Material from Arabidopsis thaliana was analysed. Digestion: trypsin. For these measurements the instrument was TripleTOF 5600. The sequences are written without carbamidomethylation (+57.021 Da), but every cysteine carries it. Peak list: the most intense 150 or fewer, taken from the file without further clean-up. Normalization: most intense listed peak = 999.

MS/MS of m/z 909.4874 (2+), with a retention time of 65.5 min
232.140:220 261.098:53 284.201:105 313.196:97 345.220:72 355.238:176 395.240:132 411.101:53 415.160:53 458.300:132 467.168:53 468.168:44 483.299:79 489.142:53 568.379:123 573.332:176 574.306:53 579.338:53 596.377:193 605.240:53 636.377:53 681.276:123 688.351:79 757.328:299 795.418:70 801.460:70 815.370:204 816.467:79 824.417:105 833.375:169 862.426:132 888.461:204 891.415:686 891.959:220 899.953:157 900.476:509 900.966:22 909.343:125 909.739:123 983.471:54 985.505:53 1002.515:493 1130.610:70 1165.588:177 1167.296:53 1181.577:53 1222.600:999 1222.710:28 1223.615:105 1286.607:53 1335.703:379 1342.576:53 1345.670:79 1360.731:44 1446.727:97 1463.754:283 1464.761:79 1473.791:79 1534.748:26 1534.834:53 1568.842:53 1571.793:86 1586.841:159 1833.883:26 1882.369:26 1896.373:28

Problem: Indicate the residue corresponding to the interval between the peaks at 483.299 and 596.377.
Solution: The gap comes to 113.078. The residue that fits is leucine or isoleucine (L/I), residue mass 113.084.

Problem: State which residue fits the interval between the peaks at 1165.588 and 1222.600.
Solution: The observed gap, 57.012, agrees with the residue mass of glycine (G), 57.021.

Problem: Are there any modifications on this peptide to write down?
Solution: No modifications to list.

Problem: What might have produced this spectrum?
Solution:
- GILAQLGYNSLDDIIGR (99%)

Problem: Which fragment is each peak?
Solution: y2 (232.140), y3 (345.220), y4 (458.300), y5 (573.332), y6 (688.351), y7 (801.460), y8 (888.461), y9 (1002.515), y10 (1165.588), y11 (1222.600), y12 (1335.703), y13 (1463.754), b3 (284.201), b4 (355.238), b5 (483.299), b6 (596.377), b8 (816.467), b11 (1130.610), b15 (1586.841), y9-NH3 (985.505), y13-NH3 (1446.727), b6-NH3 (579.338), b7-NH3 (636.377), b15-H2O (1568.842), a6 (568.379), precursor-H2O^2+ (900.476), y13 isotope (1464.761)

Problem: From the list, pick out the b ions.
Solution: b3, b4, b5, b6, b8, b11 and b15.

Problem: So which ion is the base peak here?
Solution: m/z 1222.600 is identified as y11, representing the last 11 residues (GYNSLDDIIGR), charge 1+.

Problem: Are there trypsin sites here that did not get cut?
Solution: None present.

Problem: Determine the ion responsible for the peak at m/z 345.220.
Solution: At m/z 345.220: y3, corresponding to the last 3 residues (IGR), charge 1+.